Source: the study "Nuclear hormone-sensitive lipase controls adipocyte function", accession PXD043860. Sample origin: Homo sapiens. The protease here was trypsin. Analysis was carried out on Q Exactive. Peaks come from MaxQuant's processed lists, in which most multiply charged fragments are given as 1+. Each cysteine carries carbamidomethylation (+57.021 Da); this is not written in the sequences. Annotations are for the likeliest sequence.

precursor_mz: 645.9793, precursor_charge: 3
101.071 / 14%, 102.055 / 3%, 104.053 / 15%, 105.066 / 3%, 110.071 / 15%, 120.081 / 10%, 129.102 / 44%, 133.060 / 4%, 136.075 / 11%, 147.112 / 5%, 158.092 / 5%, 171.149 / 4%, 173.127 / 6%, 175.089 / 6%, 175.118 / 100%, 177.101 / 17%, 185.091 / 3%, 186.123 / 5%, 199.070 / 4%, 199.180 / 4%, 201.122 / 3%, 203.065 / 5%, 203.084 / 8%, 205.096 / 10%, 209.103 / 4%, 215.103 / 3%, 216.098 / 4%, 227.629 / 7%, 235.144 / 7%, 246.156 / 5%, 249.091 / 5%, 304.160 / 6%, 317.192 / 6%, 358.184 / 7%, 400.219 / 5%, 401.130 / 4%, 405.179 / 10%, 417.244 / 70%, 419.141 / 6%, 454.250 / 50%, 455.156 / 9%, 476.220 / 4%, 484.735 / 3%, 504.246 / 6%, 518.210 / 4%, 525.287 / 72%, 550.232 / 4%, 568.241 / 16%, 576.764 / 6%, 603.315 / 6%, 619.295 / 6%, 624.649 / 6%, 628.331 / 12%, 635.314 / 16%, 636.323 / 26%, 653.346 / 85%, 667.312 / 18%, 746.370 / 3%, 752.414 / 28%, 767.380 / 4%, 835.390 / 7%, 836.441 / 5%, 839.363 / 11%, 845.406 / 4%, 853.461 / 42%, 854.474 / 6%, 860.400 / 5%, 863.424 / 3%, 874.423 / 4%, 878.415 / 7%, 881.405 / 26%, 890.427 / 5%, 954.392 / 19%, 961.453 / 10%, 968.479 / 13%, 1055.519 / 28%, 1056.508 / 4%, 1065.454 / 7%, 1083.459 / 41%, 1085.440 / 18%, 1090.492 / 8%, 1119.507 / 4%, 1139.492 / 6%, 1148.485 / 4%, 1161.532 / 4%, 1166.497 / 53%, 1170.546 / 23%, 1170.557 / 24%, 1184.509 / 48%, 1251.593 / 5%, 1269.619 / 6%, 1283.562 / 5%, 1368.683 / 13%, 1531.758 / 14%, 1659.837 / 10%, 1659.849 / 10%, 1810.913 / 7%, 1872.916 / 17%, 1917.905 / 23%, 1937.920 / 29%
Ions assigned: 175.118 y1 | 246.156 y2 | 317.192 y3 | 454.250 y4 | 227.629 y4 2+ | 525.287 y5 | 653.346 y6 | 752.414 y7 | 853.461 y8 | 968.479 y9 | 1055.519 y10 | 1170.546 y11 | 1269.619 y12 | 635.314 y12 2+ | 1368.683 y13 | 1531.758 y14 | 1659.849 y15 | 405.179 b3 | 568.241 b4 | 667.312 b5 | 881.405 b7 | 1083.459 b9 | 1184.509 b10 | 158.092 y1-NH3 | 636.323 y6-NH3 | 836.441 y8-NH3 | 1251.593 y12-H2O | 504.246 b4-CH4SO | 550.232 b4-H2O | 603.315 b5-CH4SO | 1065.454 b9-H2O | 1166.497 b10-H2O | 249.091 a2 | 173.127 int(TV-CO) | 201.122 int(TV) | 203.065 int(DS) | 209.103 int(AH) | 215.103 int(VD) | 400.219 int(TVQA) | 419.141 int(DSDT) | 101.071 imm(Q) | 102.055 imm(E) | 104.053 imm(M) | 110.071 imm(H) | 136.075 imm(Y)
Best candidate: M[+15.9949]EKYVVDSDTVQAHAAR
P(correct): 99%
Modifications: oxidation on M1 | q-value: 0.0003